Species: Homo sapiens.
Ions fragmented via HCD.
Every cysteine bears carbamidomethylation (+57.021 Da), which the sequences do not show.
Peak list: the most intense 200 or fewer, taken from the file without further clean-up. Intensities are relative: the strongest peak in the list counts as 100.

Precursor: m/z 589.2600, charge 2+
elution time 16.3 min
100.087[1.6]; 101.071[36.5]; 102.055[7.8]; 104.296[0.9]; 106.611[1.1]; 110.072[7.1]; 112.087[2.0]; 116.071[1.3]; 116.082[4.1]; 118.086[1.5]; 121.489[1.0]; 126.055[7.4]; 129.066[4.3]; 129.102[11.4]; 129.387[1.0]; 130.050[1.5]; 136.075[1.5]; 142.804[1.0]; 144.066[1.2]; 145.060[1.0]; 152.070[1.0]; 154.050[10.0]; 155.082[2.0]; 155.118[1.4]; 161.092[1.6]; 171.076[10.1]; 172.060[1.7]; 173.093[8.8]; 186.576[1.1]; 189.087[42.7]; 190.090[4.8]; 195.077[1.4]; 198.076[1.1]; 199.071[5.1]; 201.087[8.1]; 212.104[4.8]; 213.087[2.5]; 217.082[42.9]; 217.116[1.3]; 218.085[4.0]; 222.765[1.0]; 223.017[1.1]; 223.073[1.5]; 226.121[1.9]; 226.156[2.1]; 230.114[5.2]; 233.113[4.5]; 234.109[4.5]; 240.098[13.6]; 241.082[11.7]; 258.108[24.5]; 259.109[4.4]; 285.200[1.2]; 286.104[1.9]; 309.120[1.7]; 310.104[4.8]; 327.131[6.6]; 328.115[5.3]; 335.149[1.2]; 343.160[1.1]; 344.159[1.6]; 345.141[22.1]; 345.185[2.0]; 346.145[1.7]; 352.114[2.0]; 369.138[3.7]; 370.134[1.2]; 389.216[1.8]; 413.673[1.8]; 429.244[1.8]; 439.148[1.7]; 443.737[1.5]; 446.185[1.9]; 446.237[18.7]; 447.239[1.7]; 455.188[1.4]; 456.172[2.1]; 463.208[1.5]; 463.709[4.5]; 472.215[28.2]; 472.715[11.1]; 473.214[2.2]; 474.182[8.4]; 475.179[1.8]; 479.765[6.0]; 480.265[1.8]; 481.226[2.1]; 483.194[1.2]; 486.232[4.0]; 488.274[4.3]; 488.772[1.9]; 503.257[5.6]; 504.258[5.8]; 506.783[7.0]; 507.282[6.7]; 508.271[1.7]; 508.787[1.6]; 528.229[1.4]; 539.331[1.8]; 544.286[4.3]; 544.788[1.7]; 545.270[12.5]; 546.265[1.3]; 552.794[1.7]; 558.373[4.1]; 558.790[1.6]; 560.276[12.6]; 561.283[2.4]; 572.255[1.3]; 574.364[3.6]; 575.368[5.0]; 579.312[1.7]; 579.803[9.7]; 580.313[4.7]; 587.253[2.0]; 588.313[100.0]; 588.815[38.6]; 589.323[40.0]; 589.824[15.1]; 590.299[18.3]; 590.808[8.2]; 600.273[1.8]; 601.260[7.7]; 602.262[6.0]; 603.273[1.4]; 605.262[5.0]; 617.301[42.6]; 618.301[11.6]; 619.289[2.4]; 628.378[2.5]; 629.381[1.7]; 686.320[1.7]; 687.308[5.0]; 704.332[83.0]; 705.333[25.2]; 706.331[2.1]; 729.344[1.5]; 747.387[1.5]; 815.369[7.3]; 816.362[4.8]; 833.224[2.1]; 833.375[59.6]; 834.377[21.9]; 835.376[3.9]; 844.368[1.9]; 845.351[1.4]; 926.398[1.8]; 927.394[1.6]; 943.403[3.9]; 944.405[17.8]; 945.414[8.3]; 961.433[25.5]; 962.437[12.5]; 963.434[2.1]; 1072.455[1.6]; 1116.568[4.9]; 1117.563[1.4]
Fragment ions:
ion	m/z
y1	118.086
y2	233.113
y3	389.216
y4	446.237
y5	560.276
y6	617.301
y7	704.332
y8	833.375
y9	961.433
y9 2+	481.226
b2	217.082
b3	345.141
b4	474.182
y6-NH3	600.273
y7-H2O	686.320
y7-NH3	687.308
y7-NH3 2+	344.159
y8-H2O	815.369
y9-NH3	944.405
y9-H2O 2+	472.215
b2-H2O	199.071
b3-H2O	327.131
b3-NH3	328.115
b4-H2O	456.172
a2	189.087
a4	446.185
int(SG)	145.060
int(EQ-CO)	230.114
int(EQ-H2O)	240.098
int(EQ)	258.108
Q immonium	101.071
E immonium	102.055
R-NH3 immonium	112.087
a2 isotope	190.090
b2 isotope	218.085
int(EQ) isotope	259.109
b3 isotope	346.145
y4 isotope	447.239
y9-H2O 2+ isotope	472.715
y9-H2O 2+ 2nd isotope	473.214
y5 isotope	561.283
y6 isotope	618.301
y7 isotope	705.333
y7 2nd isotope	706.331
y8 isotope	834.377
y8 2nd isotope	835.376
y9-NH3 isotope	945.414
y9 isotope	962.437
y9 2nd isotope	963.434
Shortlist:
1. SEQESGNGRDV 0.99
Mods: none; Formula: C44H72N16O22; Intensity explained: 55%; Bond coverage: 9 of 10; Protein: Transformation/transcription domain-associated protein (TRRAP, Q9Y4A5); Protein positions: 434-444